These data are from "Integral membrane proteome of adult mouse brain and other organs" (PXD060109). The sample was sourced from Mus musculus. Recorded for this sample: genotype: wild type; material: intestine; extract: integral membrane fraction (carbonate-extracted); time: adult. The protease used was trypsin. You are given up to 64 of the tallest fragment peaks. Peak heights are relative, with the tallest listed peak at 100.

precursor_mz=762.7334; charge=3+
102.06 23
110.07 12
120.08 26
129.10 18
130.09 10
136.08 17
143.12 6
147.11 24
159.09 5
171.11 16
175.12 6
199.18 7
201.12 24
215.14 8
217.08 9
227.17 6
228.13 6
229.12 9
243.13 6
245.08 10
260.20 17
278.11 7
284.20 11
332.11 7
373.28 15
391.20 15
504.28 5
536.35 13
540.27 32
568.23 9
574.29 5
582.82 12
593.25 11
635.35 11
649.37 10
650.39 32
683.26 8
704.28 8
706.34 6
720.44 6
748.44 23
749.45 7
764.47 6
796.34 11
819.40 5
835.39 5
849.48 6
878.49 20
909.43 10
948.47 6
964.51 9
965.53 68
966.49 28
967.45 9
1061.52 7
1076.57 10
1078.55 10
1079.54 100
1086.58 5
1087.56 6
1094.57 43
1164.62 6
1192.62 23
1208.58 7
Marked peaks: 1079.54 is b(10)+; 965.53 is y(8)+; 1094.57 is y(9)+; 650.39 is y(5)+; 540.27 is b(10)++; 201.12 is VT internal; 147.11 is y(1)+; 102.06 is E immonium; 1192.62 is b(11)+; 748.44 is b(7)+; 878.49 is y(7)+; 129.10 is y(1)-H2O+; 260.20 is y(2)+; 136.08 is Y immonium; 171.11 is b(2)+; 373.28 is y(3)+; 391.20 is INY internal; 110.07 is H immonium; 284.20 is b(3)+; 649.37 is b(6)+; 130.09 is y(1)-NH3+; 1076.57 is y(9)-H2O+; 964.51 is b(9)+; 217.08 is TN(+0.98) internal; 229.12 is LD internal; 215.14 is IE-CO internal; 199.18 is LL-CO internal; 278.11 is NY internal; 1061.52 is b(10)-H2O+; 332.11 is TN(+0.98)D internal; 227.17 is LL internal; 228.13 is IN internal; 243.13 is IE internal; 720.44 is a(7)+; 143.12 is a(2)+; 1164.62 is a(11)+; 849.48 is b(8)+; 504.28 is INYL internal
Suggested sequence: IGLLDHVTN(+0.98)DIESDINYLLK
Estimated confidence: 99%
Formula: C102H164N24O35
Monoisotopic mass: 2285.1791 Da
Protein: Angiotensin-converting enzyme (Ace, P09470)
Protein positions: 442-461
Measured neutral mass: 2285.178 Da